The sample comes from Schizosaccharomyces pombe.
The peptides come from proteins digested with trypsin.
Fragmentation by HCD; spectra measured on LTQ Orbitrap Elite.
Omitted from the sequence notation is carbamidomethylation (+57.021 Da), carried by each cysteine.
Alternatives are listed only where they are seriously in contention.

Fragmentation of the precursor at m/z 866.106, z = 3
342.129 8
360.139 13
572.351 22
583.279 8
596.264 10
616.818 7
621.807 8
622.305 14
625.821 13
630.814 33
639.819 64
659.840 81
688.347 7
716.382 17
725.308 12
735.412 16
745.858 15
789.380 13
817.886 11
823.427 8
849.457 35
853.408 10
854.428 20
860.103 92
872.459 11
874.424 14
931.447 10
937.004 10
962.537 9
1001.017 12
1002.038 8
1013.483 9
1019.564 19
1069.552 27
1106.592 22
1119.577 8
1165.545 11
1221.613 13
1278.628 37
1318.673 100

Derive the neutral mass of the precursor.
Subtract 1.00728 from the m/z and multiply the result by 3: 2595.296 Da.

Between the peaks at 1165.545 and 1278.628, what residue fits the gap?
The spacing comes out at 113.083. That corresponds to leucine or isoleucine (L/I), residue mass 113.084.

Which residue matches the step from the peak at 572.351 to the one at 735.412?
The spacing of 163.061 matches tyrosine (Y), whose residue mass is 163.063.

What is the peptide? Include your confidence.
{"ETEVHEKPSQLPDSGLNYGLNIR": "99%"}

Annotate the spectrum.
{"342.129": "b3-H2O", "360.139": "b3", "572.351": "y5", "583.279": "b10^2", "596.264": "b5", "630.814": "b11-H2O^2", "639.819": "b11^2", "659.840": "y12^2", "688.347": "b12^2", "716.382": "y13^2", "725.308": "b6", "735.412": "y6", "745.858": "b13^2", "789.380": "b14^2", "817.886": "b15^2", "849.457": "y7", "853.408": "b7", "860.103": "precursor-H2O^3", "872.459": "y16^2", "874.424": "b16^2", "931.447": "b17^2", "962.537": "y8", "1001.017": "y18^2", "1019.564": "y9", "1069.552": "y19^2", "1106.592": "y10", "1165.545": "b10", "1221.613": "y11", "1278.628": "b11", "1318.673": "y12"}